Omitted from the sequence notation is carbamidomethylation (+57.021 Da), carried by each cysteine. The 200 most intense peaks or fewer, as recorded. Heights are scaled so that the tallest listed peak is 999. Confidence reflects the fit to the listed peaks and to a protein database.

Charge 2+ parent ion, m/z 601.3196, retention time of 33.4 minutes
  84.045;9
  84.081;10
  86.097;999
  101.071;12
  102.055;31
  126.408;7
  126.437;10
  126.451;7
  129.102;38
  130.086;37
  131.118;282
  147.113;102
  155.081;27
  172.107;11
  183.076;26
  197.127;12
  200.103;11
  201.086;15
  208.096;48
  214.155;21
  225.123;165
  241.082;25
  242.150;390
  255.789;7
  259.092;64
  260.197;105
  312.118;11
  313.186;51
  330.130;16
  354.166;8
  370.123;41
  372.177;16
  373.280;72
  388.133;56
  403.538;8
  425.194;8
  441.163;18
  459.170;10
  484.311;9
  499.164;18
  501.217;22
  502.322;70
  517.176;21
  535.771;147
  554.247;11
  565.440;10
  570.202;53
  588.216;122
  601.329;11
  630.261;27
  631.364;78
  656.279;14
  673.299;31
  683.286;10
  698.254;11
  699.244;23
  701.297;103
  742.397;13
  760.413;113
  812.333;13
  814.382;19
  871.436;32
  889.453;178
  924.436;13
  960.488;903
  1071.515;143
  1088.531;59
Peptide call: IQAEEEEILK, high
Mods: none
Chemical formula: C52H88N12O20
Theoretical neutral mass: 1200.6238 Da
Precursor error: +0.7 ppm
Matched intensity: 82%
Cleavages seen: 8 of 9
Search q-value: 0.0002
Protein: Uncharacterized protein (SMACR_05766, A0A8S8ZQQ4)
Location: 126-135
Protein's organism: Sordaria macrospora
Ion assignments:
imm E-18: 84.045
imm K-17: 84.081
imm L/I: 86.097
imm Q: 101.071
imm E: 102.055
y1-18: 129.102
y1-17: 130.086
y1: 147.113
QA-28 internal: 172.107
AE-18 internal: 183.076
QA internal: 200.103
AE internal: 201.086
a2: 214.155
b2-17: 225.123
EE-18 internal: 241.082
b2: 242.150
EE internal: 259.092
y2: 260.197
AEE-18 internal: 312.118
b3: 313.186
AEE internal: 330.130
EEI-18 internal: 354.166
EEE-18 internal: 370.123
EEI internal: 372.177
y3: 373.280
EEE internal: 388.133
AEEE internal: 459.170
y4-18: 484.311
EEEI internal: 501.217
y4: 502.322
EEEE internal: 517.176
y9-18^2: 535.771
b5-17: 554.247
y5: 631.364
b6-17: 683.286
y6-18: 742.397
y6: 760.413
b7-17: 812.333
y7-18: 871.436
y7: 889.453
b8-18: 924.436
y8: 960.488
y9-17: 1071.515

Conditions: Sample origin: Sordaria macrospora. Sample conditions: strain: R19027 (wild type); genotype: wild type; genome: PRJNA391581; material: mycelium; time: 7 days; medium: BMM liquid medium; method: trypsin digestion, pH 8. enzyme=trypsin.